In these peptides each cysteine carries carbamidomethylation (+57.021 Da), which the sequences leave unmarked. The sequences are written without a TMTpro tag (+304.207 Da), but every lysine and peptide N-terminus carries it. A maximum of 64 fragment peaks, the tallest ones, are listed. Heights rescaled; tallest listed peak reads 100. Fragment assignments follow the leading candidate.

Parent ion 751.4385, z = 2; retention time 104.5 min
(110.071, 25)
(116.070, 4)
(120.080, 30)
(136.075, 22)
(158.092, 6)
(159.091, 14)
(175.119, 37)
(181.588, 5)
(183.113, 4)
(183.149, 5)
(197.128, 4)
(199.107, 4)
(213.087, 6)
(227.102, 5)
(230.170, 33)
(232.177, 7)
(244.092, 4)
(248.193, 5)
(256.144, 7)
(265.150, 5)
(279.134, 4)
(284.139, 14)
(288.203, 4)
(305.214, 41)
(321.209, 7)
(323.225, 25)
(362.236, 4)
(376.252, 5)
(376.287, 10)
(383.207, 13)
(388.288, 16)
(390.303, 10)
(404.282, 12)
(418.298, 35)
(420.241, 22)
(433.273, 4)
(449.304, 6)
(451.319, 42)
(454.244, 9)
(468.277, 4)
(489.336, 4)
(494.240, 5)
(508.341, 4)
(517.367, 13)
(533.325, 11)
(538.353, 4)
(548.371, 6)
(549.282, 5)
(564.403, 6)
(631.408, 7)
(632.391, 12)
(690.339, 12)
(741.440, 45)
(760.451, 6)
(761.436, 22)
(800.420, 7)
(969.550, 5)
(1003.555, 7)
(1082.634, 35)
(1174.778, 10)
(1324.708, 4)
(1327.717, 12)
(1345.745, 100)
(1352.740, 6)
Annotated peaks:
158.092,y1-NH3
159.091,immonium W
175.119,y1
288.203,y2
305.214,intact tag
383.207,int PWV
420.241,b1
454.244,int PWVA
533.325,b2
632.391,b3
741.440,y6
761.436,b4
969.550,y8
1082.634,y9
Suggested sequence: DLVEPWVAIR [confident, 99%]
Chemical formula: C64[13C]7H113N15[15N]2O18
Precursor mass error: -0.0 ppm
Matched intensity: 32%
Taxon: Mus musculus

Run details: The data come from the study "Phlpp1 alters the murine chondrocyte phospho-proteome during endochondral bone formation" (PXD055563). The origin of the sample is Mus musculus. The proteins had been digested by trypsin. MS/MS acquired on Orbitrap Fusion Lumos.